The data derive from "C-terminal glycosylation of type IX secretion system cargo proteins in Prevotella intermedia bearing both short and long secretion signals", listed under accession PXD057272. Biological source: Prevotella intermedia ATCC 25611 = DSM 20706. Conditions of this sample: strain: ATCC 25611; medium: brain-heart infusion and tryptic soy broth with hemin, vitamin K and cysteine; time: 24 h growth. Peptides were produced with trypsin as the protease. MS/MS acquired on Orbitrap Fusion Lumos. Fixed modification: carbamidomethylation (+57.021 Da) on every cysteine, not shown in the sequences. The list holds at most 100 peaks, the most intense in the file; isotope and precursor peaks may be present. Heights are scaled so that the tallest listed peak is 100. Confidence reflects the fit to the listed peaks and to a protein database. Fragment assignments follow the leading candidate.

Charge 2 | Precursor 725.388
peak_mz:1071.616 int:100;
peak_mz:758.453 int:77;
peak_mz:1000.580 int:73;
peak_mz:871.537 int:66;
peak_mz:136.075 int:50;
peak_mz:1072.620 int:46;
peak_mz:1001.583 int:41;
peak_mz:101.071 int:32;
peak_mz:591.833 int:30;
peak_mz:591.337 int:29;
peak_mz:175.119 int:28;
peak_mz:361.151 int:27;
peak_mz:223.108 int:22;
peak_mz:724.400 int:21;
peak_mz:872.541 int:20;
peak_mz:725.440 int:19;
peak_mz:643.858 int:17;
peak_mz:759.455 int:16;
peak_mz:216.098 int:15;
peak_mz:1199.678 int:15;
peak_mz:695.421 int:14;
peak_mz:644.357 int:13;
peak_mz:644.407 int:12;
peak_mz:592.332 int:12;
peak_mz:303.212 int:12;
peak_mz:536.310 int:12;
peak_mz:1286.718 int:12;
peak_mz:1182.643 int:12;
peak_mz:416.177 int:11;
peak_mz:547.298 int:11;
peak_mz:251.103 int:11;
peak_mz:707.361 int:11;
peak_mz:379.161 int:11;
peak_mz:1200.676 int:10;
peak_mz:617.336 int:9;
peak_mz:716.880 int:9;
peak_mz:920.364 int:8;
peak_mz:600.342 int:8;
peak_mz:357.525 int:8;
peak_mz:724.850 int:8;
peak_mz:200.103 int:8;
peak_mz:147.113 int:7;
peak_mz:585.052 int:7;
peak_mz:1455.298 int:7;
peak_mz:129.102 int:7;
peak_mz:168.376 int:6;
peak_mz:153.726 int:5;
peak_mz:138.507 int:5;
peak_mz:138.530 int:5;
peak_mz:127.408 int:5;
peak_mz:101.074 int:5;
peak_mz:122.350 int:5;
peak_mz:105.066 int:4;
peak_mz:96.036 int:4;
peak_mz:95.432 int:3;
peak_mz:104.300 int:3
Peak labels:
* 1071.616 = y9+
* 758.453 = y6+
* 1000.580 = y8+
* 871.537 = y7+
* 136.075 = imm. Y
* 1072.620 = y9+ 13C
* 1001.583 = y8+ 13C
* 101.071 = imm. Q
* 591.833 = y10-NH3++
* 591.337 = y10-H2O++
* 175.119 = y1+
* 361.151 = b3-H2O+
* 223.108 = a2+
* 872.541 = y7+ 13C
* 643.858 = y11++
* 759.455 = y6+ 13C
* 216.098 = int. SQ
* 1199.678 = y10+
* 644.357 = y11++ 13C
* 644.407 = y5+
* 592.332 = y10-NH3++ 13C
* 303.212 = y2+
* 536.310 = y9++
* 1286.718 = y11+
* 1182.643 = y10-NH3+
* 416.177 = int. SQAE
* 251.103 = b2+
* 379.161 = b3+
* 1200.676 = y10+ 13C
* 716.880 = parent-NH3++
* 600.342 = y10++
* 200.103 = int. QA
Proposed peptide: YSQAEINELVKR
Reliability: 99%
Other possibilities: none
Modified residues: none; Formula: C63H104N18O21; Explained intensity: 82%; Neutral mass: 1448.761 Da